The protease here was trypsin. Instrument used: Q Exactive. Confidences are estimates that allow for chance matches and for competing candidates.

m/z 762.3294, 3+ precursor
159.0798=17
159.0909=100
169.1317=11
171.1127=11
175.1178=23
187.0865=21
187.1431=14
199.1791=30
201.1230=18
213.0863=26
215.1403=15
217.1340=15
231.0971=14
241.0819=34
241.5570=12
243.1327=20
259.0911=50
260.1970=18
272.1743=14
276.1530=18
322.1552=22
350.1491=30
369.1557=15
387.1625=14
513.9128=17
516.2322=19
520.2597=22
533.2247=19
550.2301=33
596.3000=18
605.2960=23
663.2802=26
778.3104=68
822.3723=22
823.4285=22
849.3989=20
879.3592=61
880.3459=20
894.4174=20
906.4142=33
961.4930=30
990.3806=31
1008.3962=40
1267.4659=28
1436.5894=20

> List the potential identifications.
EAWYWLGLEEETDEEEEK
Estimated probability: 99%

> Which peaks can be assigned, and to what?
y2	276.1530
y5	663.2802
y6	778.3104
y7	879.3592
y8	1008.3962
y12	1436.5894
b3	387.1625
b4	550.2301
b6	849.3989
b7	906.4142
y4-H2O	516.2322
y8-H2O	990.3806
b3-H2O	369.1557
int(LG)	171.1127
int(ET-H2O)	213.0863
int(LE-CO)	215.1403
int(ET)	231.0971
int(EE-H2O)	241.0819
int(LE)	243.1327
int(EE)	259.0911
int(WY-CO)	322.1552
int(WY)	350.1491
immonium W	159.0909